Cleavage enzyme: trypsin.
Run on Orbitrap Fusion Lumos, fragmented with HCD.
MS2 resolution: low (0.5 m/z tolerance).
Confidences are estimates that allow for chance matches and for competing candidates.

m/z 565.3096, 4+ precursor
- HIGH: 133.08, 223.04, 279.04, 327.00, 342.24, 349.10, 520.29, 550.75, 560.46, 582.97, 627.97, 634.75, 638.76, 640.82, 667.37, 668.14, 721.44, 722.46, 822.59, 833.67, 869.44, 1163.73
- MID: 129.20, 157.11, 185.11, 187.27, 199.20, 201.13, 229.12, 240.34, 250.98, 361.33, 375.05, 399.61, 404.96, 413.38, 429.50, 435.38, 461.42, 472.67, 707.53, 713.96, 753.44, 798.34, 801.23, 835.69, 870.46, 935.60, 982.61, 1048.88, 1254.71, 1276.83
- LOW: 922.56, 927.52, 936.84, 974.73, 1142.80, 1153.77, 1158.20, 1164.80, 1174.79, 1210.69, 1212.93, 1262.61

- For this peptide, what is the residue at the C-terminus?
  That is lysine (K).

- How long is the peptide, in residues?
  19 residues.

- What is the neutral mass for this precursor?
  The expression (m/z − 1.00728) × 4 evaluates to 2257.209 Da.

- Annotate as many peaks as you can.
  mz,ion
461.42,y4
721.44,y6 +PY
361.33,y6(2+)
822.59,y7 +T
935.60,y8 +L
1163.73,y10 +DI
1276.83,y11 +I
638.76,y11(2+)
634.75,y16(3+)
520.29,b4
667.37,b5 +F
798.34,b6 +M
399.61,b6(2+)
869.44,b7 +A
435.38,b7(2+)
982.61,b8 +I
1210.69,b10 +ID
722.46,y6 iso1
1164.80,y10 iso1

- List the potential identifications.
  KEVYFMAIIDILTPYDAKK (almost certain, 99%)

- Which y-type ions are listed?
  y4, y6, y7, y8, y10, y11 and y16.

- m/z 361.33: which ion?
  m/z 361.33 is labelled y6(2+), which refers to the last 6 residues (PYDAKK), charge 2+.

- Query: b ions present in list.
  b4, b5, b6, b7, b8 and b10.

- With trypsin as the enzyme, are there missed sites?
  No cut occurred after K1 and K18, so the count is 2.